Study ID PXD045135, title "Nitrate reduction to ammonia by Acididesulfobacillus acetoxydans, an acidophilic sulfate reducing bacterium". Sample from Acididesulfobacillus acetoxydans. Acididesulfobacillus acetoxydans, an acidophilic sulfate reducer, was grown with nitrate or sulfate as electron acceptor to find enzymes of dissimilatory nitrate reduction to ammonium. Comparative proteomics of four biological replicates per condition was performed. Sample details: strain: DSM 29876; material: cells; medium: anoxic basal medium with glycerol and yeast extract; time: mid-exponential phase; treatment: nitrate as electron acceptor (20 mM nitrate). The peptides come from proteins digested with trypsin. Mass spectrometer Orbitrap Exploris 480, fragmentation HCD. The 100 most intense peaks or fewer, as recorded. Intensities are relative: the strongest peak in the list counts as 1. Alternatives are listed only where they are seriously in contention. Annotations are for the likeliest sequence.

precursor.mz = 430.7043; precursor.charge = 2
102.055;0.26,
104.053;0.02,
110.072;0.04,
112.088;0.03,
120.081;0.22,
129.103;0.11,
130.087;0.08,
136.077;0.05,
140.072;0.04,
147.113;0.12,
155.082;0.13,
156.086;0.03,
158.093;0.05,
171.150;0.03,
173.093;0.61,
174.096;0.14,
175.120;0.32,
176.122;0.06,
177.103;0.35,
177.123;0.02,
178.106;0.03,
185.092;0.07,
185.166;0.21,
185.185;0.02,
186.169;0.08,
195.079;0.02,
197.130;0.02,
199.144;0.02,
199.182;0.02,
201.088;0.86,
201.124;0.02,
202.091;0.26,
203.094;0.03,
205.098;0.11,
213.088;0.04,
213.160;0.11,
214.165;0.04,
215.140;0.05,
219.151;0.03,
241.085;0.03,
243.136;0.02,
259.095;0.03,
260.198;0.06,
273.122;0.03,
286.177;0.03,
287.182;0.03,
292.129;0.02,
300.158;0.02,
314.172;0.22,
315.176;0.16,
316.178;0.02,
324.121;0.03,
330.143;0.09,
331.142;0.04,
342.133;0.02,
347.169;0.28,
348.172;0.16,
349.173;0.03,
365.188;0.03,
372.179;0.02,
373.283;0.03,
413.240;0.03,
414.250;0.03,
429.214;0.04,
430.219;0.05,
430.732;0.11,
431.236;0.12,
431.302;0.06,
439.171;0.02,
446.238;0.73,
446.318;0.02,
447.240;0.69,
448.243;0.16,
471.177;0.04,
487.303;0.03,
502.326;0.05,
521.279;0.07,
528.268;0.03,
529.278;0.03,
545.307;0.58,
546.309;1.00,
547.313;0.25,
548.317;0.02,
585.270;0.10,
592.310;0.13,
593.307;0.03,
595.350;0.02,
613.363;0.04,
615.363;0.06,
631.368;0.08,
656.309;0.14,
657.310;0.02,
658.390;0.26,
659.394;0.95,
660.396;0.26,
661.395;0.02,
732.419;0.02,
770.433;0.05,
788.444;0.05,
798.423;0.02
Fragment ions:
| m/z | ion |
|---|---|
| 177.103 | a2 |
| 120.081 | immonium F |
| 656.309 | y6 |
| 592.310 | y6-CH4SO |
| 147.113 | y1 |
| 129.103 | y1-H2O |
| 205.098 | b2 |
| 585.270 | y5 |
| 130.087 | y1-NH3 |
| 136.077 | immonium Y |
| 178.106 | a2 M+1 |
| 365.188 | y3 |
| 201.124 | y2-NH3 |
| 657.310 | y6 M+1 |
| 104.053 | immonium M |
Putative peptide: GFAGYM[Oxidation]AK (strong, 90%)
Modifications: oxidation on M6
Theoretical neutral mass: 859.3898 Da
Explained intensity: 12%
Bonds covered: 4 of 7
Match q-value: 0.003
Species: Acididesulfobacillus acetoxydans
Order taken from the database: G1-F2, G4-Y5, M6-A7
Further peaks fit a co-eluting peptide: AEIVVGDR, 2+, precursor 429.74. Ions: y1 175.120, b2 201.088, b3 314.172, y3 347.169, b4 413.240, y4 446.238, y5 545.307, y6 658.390